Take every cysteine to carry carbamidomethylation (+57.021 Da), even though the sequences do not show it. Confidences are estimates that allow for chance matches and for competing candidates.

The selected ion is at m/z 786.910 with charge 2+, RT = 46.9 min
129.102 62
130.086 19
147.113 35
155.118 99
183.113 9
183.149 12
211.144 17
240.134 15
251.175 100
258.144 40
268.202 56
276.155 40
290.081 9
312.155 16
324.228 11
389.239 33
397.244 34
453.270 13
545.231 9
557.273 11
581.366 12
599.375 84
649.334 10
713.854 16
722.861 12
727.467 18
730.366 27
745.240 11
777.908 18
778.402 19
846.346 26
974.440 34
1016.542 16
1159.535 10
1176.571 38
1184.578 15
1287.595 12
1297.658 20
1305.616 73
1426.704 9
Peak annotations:
  147.113 y1 +K
  276.155 y2 +E
  389.239 y3 +L
  599.375 y5 +PL
  727.467 y6 +K
  1016.542 y8 +CE
  1176.571 y9 +C
  1305.616 y10 +E
  268.202 b2 +[Delta:H(2)C(2)]-LK
  397.244 b3 +E
  557.273 b4 +C
  846.346 b6 +CE
  974.440 b7 +K
  1184.578 b9 +PL
  1297.658 b10 +L
  649.334 b10++
  1426.704 b11 +E
  713.854 b11++
  129.102 y1-H2O
  130.086 y1-NH3
  258.144 y2-H2O
  581.366 y5-H2O
  1287.595 y10-H2O
  251.175 b2-NH3
  777.908 precursor-H2O++
  778.402 precursor-NH3++
  183.149 internal PL-CO
  211.144 internal PL
  290.081 internal EC
  324.228 internal PLL
  453.270 internal PLLE
Assignment: [Delta:H(2)C(2)]-LKECCEKPLLEK
Certainty: probable
Close rivals: none close
Modified residues: an acetaldehyde adduct on the N-terminus | Monoisotopic mass: 1571.8051 Da | Backbone bonds with an ion: 8 of 11 | Source protein: Albumin (ALB, P02768) | Protein positions: 299-310 | Neutral mass: 1571.805 Da | Order not shown by the fragments: L1-K2, C5-E6, P8-L9

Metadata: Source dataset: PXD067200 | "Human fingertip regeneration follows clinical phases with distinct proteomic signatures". The origin of the sample is Homo sapiens. Protein cleavage by trypsin. Source instrument: Q Exactive HF.